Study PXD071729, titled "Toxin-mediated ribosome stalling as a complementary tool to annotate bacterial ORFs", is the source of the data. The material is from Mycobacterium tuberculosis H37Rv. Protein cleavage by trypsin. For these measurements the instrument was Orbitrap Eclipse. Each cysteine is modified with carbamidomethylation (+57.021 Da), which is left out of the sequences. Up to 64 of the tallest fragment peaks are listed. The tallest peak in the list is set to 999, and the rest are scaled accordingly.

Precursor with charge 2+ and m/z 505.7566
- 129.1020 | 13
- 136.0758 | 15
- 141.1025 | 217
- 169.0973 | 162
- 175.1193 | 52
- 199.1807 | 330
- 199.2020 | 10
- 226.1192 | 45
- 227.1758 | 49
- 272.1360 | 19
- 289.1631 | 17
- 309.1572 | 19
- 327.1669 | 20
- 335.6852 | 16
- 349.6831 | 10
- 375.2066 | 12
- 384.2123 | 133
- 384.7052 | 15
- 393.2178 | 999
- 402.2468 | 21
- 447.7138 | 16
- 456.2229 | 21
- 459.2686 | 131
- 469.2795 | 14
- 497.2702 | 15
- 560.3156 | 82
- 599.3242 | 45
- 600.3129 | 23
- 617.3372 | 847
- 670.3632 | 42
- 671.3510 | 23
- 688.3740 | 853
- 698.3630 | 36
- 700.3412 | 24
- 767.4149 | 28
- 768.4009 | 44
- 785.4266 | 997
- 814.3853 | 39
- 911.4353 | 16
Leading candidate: VPNTNFYR, probability 90%
Modifications: none
Elemental formula: C46H67N13O13
Theoretical neutral mass: 1009.4981 Da
Mass error: +0.5 ppm
Explained intensity: 3%
Cleavages seen: 4 of 7
Protein match: Probable aminotransferase Rv3329 (Rv3329, O53379)
Precursor neutral mass: 1009.499 Da
Fragment assignments:
- 129.1020 | 13 ?
- 136.0758 | 15 imm. Y
- 141.1025 | 217 ?
- 169.0973 | 162 ?
- 175.1193 | 52 y1
- 199.1807 | 330 ?
- 199.2020 | 10 ?
- 226.1192 | 45 ?
- 227.1758 | 49 ?
- 272.1360 | 19 ?
- 289.1631 | 17 ?
- 309.1572 | 19 ?
- 327.1669 | 20 ?
- 335.6852 | 16 ?
- 349.6831 | 10 ?
- 375.2066 | 12 ?
- 384.2123 | 133 ?
- 384.7052 | 15 ?
- 393.2178 | 999 ?
- 402.2468 | 21 ?
- 447.7138 | 16 y7-NH3^2
- 456.2229 | 21 y7^2
- 459.2686 | 131 ?
- 469.2795 | 14 ?
- 497.2702 | 15 ?
- 560.3156 | 82 ?
- 599.3242 | 45 ?
- 600.3129 | 23 ?
- 617.3372 | 847 ?
- 670.3632 | 42 ?
- 671.3510 | 23 ?
- 688.3740 | 853 ?
- 698.3630 | 36 ?
- 700.3412 | 24 y5
- 767.4149 | 28 ?
- 768.4009 | 44 ?
- 785.4266 | 997 ?
- 814.3853 | 39 y6
- 911.4353 | 16 y7
Probable co-eluting peptide: LIPAGTGINR (2+, m/z 506.30): b2 227.1758, y2 289.1631, y3 402.2468, y4 459.2686, y5 560.3156, y6 617.3372, y7 688.3740, y8 785.4266